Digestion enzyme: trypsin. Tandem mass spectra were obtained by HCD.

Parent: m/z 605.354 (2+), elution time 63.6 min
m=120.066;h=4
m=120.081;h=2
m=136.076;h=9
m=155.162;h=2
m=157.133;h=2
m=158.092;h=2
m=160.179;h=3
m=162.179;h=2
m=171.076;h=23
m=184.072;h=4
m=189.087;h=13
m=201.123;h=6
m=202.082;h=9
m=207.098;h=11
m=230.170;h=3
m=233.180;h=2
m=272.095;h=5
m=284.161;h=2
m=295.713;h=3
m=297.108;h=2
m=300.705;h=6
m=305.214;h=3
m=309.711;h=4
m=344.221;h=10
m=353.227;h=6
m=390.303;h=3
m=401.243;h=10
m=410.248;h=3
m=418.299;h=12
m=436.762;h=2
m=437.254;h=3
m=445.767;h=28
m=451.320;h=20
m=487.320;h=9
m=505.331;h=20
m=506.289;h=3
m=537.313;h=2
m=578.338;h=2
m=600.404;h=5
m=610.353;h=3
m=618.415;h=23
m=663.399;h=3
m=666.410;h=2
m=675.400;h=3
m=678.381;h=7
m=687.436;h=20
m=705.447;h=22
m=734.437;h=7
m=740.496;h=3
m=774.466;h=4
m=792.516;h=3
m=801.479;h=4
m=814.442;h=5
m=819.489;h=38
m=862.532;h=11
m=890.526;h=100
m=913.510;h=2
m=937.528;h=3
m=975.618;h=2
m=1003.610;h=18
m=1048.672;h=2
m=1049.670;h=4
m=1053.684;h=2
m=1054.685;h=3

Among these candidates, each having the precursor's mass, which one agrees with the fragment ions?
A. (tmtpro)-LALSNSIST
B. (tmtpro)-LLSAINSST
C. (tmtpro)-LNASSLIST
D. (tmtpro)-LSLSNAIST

The answer is D, (tmtpro)-LSLSNAIST. Matching b and y ions: 5 for A, 5 for B, 5 for C and 9 for D.

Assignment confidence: very high, 99%
Peak identities: 890.526: b_6, 819.489: b_5, 618.415: b_3, 705.447: b_4, 687.436: b_4-H2O, 505.331: b_2, 1003.610: b_7, 189.087: y_2-H2O, 418.299: b_1, 862.532: a_6, 207.098: y_2, 202.082: int. SN, 487.320: b_2-H2O, 201.123: int. SL, 600.404: b_3-H2O, 801.479: b_5-H2O, 120.066: y_1, 184.072: int. SN-H2O, 390.303: a_1, 305.214: cleaved tag, 975.618: a_7